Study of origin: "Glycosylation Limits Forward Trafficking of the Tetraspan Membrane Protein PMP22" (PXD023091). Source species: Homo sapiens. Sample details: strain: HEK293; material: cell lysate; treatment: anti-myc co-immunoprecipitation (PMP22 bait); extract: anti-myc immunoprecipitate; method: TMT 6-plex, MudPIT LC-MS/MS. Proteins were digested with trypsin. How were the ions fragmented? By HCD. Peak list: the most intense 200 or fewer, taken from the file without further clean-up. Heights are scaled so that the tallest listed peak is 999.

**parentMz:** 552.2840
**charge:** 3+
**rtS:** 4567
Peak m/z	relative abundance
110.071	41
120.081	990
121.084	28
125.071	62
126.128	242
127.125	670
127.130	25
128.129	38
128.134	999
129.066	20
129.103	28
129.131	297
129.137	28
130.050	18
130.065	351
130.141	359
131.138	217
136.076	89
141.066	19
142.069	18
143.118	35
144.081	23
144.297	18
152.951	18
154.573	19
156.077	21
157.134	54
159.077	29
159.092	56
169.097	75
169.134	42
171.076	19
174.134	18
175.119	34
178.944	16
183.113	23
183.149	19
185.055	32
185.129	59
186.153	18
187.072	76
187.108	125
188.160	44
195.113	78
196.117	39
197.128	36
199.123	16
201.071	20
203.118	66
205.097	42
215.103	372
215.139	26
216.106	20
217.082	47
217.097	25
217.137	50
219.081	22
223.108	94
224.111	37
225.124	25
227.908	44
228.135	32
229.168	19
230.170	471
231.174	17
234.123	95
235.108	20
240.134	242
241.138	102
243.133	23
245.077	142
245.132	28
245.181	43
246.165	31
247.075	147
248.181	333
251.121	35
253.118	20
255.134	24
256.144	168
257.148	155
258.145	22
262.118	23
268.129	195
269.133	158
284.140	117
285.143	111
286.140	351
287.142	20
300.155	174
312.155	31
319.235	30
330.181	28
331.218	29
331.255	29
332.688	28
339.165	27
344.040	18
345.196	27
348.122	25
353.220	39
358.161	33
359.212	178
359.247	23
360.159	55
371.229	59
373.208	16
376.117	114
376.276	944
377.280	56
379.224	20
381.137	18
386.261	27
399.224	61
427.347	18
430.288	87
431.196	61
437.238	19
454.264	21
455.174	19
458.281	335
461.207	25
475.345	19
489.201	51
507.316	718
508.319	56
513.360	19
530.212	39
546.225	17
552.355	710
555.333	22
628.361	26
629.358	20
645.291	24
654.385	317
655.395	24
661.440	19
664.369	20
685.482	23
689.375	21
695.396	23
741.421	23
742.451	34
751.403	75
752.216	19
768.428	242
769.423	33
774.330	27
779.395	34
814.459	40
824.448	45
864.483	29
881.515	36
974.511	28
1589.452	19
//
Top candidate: VDALMDEINFMK(tmt), 99%
PTMs: a TMT 6/10/11-plex tag on K12
Formula: C70[13C]4H120N15[15N]O22S2
Monoisotopic mass: 1653.8309 Da
Explained intensity: 63%
Cleavages seen: 9 of 11
Protein match: Keratin, type II cytoskeletal 5 (KRT5, P13647)
Location: 293-304
Protein's organism: Homo sapiens
Precursor neutral mass: 1653.830 Da
Matched peaks: F immonium at 120.081; F immonium isotope at 121.084; reporter at 126.128; reporter at 127.125; reporter at 127.130; reporter at 128.129; reporter at 128.134; reporter at 129.131; reporter at 129.137; reporter at 130.141; reporter at 131.138; int AL-CO at 157.134; int DA-CO at 159.077; int AL at 185.129; int DA at 187.072; a2 at 187.108; b2 at 215.103; int EI-CO at 215.139; b2 isotope at 216.106; int DE-CO at 217.082; int LM-CO at 217.137; int MD-CO at 219.081; int EI-H2O at 225.124; int IN at 228.135; cleaved tag at 230.170; cleaved tag isotope at 231.174; int NF-CO at 234.123; int EI at 243.133; int DE at 245.077; int LM at 245.132; int MD at 247.075; a3 at 258.145; int NF at 262.118; b3-H2O at 268.129; b3 at 286.140; b3 isotope at 287.142; int DAL at 300.155; int DEI at 358.161; y1-NH3 at 359.247; int LMD at 360.159; a4 at 371.229; int MDE at 376.117; y1 at 376.276; y1 isotope at 377.280; b4 at 399.224; int DALM at 431.196; int LMDE at 489.201; y2 at 507.316; y2 isotope at 508.319; b6 at 645.291; y3 at 654.385; y4-NH3 at 751.403; y4 at 768.428; b7 at 774.330; y5-NH3 at 864.483; y5 at 881.515